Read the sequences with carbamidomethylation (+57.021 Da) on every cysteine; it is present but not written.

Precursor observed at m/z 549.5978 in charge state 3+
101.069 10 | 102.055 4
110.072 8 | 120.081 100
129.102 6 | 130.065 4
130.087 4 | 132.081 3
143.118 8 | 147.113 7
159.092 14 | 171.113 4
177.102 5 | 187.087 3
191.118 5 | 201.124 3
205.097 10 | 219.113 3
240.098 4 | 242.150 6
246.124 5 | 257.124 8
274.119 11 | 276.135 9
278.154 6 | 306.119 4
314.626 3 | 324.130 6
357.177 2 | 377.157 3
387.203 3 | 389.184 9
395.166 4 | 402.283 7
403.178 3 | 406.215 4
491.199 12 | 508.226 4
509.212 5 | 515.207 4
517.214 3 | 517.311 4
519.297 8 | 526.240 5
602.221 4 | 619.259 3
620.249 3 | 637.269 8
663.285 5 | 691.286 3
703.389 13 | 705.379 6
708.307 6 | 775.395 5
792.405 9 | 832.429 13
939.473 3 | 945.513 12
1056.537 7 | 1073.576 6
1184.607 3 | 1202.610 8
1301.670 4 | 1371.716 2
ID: EGHANQAFSWLQMK, probability 99%
Modifications: none | Monoisotopic mass: 1645.7671 Da | Mass error: +2.7 ppm | Intensity explained: 61% | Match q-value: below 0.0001 | Observed mass: 1645.772 Da | Residues whose order the peaks leave open: E1-H3
Peak annotations: {"102.055": "a(1)", "110.072": "Imm-H", "120.081": "Imm-F", "129.102": "y(1)-18", "130.087": "y(1)-17", "147.113": "y(1)", "159.092": "Imm-W", "191.118": "internal AF-28", "219.113": "internal AF", "242.150": "internal LQ", "246.124": "internal SW-28", "274.119": "internal SW", "278.154": "y(2)", "306.119": "b(3)-18", "324.130": "b(3)", "377.157": "b(4)-18", "387.203": "internal SWL", "389.184": "y(3)-17", "395.166": "b(4)", "406.215": "y(3)", "491.199": "b(5)-18", "509.212": "b(5)", "519.297": "y(4)", "619.259": "b(6)-18", "620.249": "b(6)-17", "637.269": "b(6)", "691.286": "b(7)-17", "705.379": "y(5)", "708.307": "b(7)", "775.395": "y(6)-17", "792.405": "y(6)", "939.473": "y(7)"}
Probable second peptide in the scan: AGFAVEQLEWDRVK (3+), giving b(3) 276.135, y(3) 402.283, y(4) 517.311, y(5) 703.389, y(6) 832.429, y(7) 945.513, y(8) 1073.576, y(9) 1202.610

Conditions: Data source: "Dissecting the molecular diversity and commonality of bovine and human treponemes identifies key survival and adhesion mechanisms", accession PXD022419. The sample: material: cell pellet. Enzyme: trypsin. For these measurements the instrument was Q Exactive.